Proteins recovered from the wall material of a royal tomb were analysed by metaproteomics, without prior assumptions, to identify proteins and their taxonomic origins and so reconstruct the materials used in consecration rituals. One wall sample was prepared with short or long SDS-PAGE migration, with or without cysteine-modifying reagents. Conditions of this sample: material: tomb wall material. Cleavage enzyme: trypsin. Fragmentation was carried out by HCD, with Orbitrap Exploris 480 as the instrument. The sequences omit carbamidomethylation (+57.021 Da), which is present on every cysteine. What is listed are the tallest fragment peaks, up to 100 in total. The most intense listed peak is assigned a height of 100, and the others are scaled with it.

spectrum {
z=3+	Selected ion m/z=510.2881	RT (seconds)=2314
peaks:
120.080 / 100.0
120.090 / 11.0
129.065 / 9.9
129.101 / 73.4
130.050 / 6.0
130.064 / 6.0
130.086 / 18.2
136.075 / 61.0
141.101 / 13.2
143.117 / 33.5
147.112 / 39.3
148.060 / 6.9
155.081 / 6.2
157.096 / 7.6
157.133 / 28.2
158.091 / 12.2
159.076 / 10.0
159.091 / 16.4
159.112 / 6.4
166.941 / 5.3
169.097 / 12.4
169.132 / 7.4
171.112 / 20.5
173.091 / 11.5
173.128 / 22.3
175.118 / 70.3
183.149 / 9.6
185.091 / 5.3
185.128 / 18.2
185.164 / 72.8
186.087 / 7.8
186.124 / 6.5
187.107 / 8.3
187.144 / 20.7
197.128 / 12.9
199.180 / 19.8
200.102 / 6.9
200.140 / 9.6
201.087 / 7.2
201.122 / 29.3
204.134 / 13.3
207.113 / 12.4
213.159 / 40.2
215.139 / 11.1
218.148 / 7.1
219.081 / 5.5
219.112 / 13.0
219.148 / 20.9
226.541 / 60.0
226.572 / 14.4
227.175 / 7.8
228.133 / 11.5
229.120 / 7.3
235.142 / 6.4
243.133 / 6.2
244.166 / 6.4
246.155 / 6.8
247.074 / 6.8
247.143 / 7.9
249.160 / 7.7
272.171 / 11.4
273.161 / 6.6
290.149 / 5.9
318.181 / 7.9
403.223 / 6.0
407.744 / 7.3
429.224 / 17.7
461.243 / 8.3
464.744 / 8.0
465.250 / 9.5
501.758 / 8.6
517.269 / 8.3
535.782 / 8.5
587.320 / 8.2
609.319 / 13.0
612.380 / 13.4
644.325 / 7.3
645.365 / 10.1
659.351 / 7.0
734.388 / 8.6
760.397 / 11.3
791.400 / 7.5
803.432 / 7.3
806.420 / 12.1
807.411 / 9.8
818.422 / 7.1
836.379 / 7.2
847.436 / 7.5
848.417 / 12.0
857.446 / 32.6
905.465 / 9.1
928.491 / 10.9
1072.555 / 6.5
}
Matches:
#1 VIVFAAAPDKAEAAR, 99%
Modified residues: none; Chemical formula: C69H113N19O20; Share of listed intensity explained: 30%; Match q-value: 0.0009
Matched peaks: 175.118 is y1, 246.155 is y2, 517.269 is y5, 645.365 is y6, 760.397 is y7, 857.446 is y8, 429.224 is y8 2+, 928.491 is y9, 464.744 is y9 2+, 535.782 is y11 2+, 609.319 is y12 2+, 213.159 is b2, 158.091 is y1-NH3, 185.164 is a2, 290.149 is int(FAA), 318.181 is int(VFA), 120.080 is immonium F